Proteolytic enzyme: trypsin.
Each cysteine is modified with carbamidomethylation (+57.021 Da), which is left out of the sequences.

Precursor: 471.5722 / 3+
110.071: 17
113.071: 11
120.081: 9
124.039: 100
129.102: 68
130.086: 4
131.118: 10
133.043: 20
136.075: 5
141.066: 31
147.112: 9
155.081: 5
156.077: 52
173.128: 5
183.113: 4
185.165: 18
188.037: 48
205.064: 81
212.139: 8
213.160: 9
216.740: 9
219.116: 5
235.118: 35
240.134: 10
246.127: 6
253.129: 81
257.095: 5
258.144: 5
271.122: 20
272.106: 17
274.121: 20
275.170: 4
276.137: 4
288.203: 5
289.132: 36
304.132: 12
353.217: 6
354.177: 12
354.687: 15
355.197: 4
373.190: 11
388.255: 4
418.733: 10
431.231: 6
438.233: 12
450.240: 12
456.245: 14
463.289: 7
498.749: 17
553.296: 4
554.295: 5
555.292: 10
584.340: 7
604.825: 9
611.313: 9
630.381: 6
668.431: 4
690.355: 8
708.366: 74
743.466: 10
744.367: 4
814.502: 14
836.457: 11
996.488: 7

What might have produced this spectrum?
1) GM(ox)VLCKPGSITPH, confident, 99%

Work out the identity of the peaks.
156.08 [y1], 253.13 [y2], 354.18 [y3], 554.30 [y5], 611.31 [y6], 708.37 [y7], 354.69 [y7^2], 836.46 [y8], 418.73 [y8^2], 996.49 [y9], 498.75 [y9^2], 555.29 [y10^2], 604.83 [y11^2], 205.06 [b2], 304.13 [b3], 235.12 [y2-H2O], 690.36 [y7-H2O], 141.07 [b2-CH4SO], 240.13 [b3-CH4SO], 353.22 [b4-CH4SO], 276.14 [a3], 450.24 [parent-CH4SO^3], 258.14 [int(GSI)], 355.20 [int(PGSI)], 373.19 [int(VLC)], 456.25 [int(PGSIT)], 553.30 [int(PGSITP)], 110.07 [imm(H)], 133.04 [imm(C(cam))]

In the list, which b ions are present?
b2 and b3.